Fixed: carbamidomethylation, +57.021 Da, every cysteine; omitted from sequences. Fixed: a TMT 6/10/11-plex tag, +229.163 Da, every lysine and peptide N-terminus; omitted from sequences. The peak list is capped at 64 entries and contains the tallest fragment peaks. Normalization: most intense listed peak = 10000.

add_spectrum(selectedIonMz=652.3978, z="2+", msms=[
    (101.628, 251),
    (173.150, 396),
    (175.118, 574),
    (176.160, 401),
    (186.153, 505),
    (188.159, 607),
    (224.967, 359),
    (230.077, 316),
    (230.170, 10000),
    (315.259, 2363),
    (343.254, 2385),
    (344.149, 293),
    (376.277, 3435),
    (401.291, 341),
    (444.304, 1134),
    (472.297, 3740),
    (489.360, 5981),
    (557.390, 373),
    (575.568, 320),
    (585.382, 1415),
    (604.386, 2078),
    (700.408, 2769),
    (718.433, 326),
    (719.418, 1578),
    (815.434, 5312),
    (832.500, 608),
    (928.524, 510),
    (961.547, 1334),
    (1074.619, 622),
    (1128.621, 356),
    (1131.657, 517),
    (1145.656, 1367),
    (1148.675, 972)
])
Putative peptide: LEIDDLK (0.99)
Modified residues: only the fixed ones
Calculated mass: 1302.7801 Da
Precursor error: +0.8 ppm
Cleavages seen: 6 of 6
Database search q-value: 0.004
Precursor neutral mass: 1302.781 Da
Cleavage: one end was not made by the enzyme
Stretches of unproven order: none
Peak annotations:
ion	m/z
tag ion	230.170
a1+	315.259
b1+	343.254
int IDD	344.149
y1+	376.277
a2+	444.304
b2+	472.297
y2+	489.360
a3+	557.390
b3+	585.382
y3+	604.386
b4+	700.408
y4+	719.418
b5+	815.434
y5+	832.500
b6+	928.524
y6+	961.547

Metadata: Source species: Homo sapiens. Experimental condition: material: lysate mix of HEK293, K-562, HepG2 cells and placenta; method: kinobeads pull-down, TMT labelled. The protein sample was treated with trypsin for digestion.